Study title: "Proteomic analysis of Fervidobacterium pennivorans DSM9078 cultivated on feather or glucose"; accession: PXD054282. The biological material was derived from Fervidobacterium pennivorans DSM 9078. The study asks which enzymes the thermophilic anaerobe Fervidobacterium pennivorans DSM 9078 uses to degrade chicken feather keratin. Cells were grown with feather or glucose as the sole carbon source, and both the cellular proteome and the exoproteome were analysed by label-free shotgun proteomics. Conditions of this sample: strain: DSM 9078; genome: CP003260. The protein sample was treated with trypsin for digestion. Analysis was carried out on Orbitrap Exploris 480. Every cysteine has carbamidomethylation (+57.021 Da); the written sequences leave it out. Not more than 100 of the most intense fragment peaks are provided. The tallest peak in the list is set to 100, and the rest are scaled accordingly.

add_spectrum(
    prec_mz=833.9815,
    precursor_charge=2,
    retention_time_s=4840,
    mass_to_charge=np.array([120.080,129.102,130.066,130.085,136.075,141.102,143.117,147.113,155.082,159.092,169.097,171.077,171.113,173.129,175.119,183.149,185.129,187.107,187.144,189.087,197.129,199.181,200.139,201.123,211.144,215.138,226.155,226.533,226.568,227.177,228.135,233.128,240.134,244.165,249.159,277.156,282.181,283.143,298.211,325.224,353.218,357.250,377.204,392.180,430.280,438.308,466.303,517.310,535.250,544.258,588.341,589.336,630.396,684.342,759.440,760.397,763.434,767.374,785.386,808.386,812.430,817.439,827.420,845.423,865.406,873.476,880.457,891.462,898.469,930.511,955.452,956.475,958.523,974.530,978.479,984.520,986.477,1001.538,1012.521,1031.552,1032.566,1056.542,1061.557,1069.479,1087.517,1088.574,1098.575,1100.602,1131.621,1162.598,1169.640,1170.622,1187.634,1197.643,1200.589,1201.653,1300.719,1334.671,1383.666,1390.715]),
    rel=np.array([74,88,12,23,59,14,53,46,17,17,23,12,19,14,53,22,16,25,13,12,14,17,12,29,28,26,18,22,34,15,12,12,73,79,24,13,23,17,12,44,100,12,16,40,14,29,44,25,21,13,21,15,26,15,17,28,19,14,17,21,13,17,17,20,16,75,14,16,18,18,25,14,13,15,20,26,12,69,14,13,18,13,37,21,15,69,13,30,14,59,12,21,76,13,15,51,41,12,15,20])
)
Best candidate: IPAAILGTSNCVLLPK
Confidence: 0.50
Close rivals: IPAAILGTSNCVLIPK (confidence 0.50)
Neutral mass: 1665.948 Da
Labelled peaks (best match): 353.218 is b4+, 129.102 is y1-H2O+, 244.165 is y2+, 240.134 is PAA internal, 1088.574 is y10+, 1201.653 is y11+, 147.113 is y1+, 466.303 is b5+, 325.224 is a4+, 438.308 is a5+, 211.144 is b2+, 130.085 is y1-NH3+, 282.181 is b3+, 183.149 is a2+, 930.511 is y8+, 226.155 is y2-H2O+, 1098.575 is b11+, 1031.552 is y9+, 1197.643 is b12+, 298.211 is AIL internal, 1169.640 is a12+, 357.250 is y3+
Probable co-eluting peptide: STNPSKDQQTIISVQNELSALAR (3+, m/z 834.10): 175.119 is y1+, 189.087 is b2+, 430.280 is y4+, 517.310 is y5+, 630.396 is y6+, 759.440 is y7+, 873.476 is y8+, 1001.538 is y9+, 1100.602 is y10+, 1187.634 is y11+, 1200.589 is b11+, 1300.719 is y12+